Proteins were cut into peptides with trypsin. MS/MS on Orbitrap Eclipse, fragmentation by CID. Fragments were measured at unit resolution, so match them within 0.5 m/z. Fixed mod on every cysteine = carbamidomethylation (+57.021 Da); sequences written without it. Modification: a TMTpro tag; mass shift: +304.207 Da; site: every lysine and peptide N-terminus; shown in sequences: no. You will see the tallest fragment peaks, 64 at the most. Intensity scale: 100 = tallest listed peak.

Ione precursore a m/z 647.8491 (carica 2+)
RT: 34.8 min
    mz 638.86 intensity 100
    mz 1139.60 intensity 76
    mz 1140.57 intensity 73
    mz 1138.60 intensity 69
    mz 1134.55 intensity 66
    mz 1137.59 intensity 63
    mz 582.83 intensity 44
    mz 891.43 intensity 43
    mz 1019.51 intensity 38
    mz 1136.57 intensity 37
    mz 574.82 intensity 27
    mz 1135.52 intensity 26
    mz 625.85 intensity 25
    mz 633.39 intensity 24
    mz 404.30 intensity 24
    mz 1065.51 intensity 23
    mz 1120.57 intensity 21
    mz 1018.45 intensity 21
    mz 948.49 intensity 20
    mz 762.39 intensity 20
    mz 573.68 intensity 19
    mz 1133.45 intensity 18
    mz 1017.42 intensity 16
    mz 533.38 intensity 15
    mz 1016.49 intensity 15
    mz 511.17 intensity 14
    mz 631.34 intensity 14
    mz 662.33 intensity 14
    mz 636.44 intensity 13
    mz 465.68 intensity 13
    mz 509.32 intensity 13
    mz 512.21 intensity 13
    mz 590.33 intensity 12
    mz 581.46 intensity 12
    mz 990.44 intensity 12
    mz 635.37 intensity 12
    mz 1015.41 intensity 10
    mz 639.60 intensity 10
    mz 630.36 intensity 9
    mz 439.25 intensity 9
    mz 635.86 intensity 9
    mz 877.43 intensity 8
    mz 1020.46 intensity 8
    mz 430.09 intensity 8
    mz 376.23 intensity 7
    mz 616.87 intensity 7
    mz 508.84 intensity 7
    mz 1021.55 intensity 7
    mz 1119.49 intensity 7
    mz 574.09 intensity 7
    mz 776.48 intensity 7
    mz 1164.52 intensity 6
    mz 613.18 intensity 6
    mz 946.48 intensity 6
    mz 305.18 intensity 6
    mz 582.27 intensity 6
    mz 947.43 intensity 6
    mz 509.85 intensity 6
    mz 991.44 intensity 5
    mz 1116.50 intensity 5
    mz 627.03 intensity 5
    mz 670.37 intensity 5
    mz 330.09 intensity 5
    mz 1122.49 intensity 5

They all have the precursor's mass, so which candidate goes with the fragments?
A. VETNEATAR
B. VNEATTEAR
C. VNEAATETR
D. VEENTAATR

Candidate D: VEENTAATR. Looking at matched b and y ions, we get 7 for A, 3 for B, 4 for C and 11 for D.

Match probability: 0.99
What each peak is: [(376.23, "a(1)"), (404.30, "b(1)"), (533.38, "b(2)"), (633.39, "y(6)"), (638.86, "parent-H2O++"), (662.33, "b(3)"), (762.39, "y(7)"), (776.48, "b(4)"), (877.43, "b(5)"), (891.43, "y(8)"), (948.49, "b(6)"), (1019.51, "b(7)"), (1020.46, "b(7) isotope"), (1120.57, "b(8)")]